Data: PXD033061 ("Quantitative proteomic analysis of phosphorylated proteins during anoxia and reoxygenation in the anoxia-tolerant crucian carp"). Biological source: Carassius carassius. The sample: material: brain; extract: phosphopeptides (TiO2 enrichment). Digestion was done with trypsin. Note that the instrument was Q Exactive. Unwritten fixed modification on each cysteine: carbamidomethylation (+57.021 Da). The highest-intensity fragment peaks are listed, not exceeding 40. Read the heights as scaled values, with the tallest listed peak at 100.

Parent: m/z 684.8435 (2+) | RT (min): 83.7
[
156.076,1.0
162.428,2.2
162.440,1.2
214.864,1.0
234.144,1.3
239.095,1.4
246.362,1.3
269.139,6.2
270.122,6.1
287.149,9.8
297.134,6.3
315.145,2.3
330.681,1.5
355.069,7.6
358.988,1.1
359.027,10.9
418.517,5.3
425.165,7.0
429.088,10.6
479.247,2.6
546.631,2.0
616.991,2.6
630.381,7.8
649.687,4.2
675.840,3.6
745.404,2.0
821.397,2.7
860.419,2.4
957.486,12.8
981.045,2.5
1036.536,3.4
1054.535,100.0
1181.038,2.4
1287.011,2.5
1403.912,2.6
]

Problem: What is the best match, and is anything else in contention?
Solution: QWPPDDPVSLSK (0.99)

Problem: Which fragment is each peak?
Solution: 234.144 [y2], 287.149 [a2], 297.134 [b2-H2O], 315.145 [b2], 425.165 [internal PPDD], 479.247 [y9++], 630.381 [y6], 675.840 [p-H2O++], 745.404 [y7], 957.486 [y9], 1036.536 [y10-H2O], 1054.535 [y10]

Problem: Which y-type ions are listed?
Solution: y2, y6, y7, y9 and y10.